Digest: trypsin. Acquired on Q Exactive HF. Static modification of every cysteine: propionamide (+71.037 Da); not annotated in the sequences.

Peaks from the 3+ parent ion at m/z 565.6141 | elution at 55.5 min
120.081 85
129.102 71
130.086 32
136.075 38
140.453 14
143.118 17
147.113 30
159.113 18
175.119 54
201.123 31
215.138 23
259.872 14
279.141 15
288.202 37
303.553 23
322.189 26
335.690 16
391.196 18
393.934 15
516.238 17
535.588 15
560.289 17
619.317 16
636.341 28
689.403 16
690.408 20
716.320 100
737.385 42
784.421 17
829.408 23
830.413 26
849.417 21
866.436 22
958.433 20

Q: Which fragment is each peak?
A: {"y1 +R": 175.119, "y2 +F": 322.189, "y5 +NSI": 636.341, "y6 +T": 737.385, "y7 +E": 866.436, "b4": 516.238, "b6 +AE": 716.320, "b7 +L": 829.408, "b8 +E": 958.433, "y5-NH3": 619.317, "y7-NH3": 849.417, "internal-SI": 201.123, "Imm-F": 120.081}

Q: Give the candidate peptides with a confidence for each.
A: TREEAELETNSIFR (firm, 99%)

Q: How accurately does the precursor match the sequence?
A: Calculated m/z: 565.6163; error: -3.9 ppm.